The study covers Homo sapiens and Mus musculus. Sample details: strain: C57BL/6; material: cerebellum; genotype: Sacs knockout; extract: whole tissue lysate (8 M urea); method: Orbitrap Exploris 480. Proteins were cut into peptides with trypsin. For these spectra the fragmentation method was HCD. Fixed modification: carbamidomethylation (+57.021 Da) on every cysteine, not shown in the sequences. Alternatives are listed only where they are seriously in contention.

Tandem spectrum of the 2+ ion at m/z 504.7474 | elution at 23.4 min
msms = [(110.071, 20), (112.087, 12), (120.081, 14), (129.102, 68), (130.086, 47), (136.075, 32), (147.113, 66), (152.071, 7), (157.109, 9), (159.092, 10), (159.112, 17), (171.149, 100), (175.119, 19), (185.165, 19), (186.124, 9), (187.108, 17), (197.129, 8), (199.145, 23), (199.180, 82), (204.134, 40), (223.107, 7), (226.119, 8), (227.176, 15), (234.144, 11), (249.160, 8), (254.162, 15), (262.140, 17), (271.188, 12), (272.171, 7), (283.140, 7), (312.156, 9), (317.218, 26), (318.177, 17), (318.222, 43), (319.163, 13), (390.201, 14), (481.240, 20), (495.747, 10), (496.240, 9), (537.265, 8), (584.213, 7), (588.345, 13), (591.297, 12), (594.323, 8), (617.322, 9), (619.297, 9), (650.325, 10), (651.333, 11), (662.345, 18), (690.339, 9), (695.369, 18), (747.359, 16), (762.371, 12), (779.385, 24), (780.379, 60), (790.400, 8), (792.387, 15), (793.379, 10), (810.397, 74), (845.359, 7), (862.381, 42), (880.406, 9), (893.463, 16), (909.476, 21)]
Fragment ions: y_1 +K 147.11 | y_2 +D 262.14 | y_3 +G 319.16 | y_4 +A 390.20 | y_5 +F 537.27 | b_2 +RP 254.16 | b_4 +W[Dioxidation]F 619.30 | b_5 +A 690.34 | b_6 +G 747.36 | b_7 +D 862.38 | y_1-H2O 129.10 | y_1-NH3 130.09 | b_7-NH3 845.36 | a_5 662.35 | p-H2O++ 495.75 | p-NH3++ 496.24 | R-NH3 immonium 112.09 | F immonium 120.08 | W immonium 159.09
Peptide candidates:
  RPW[Dioxidation]FAGDK	0.90
Mods: dioxidation on W3
Chemical formula: C46H65N13O13
Intensity explained: 30%
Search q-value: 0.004
Neutral mass: 1007.480 Da
Order taken from the database: R1-P2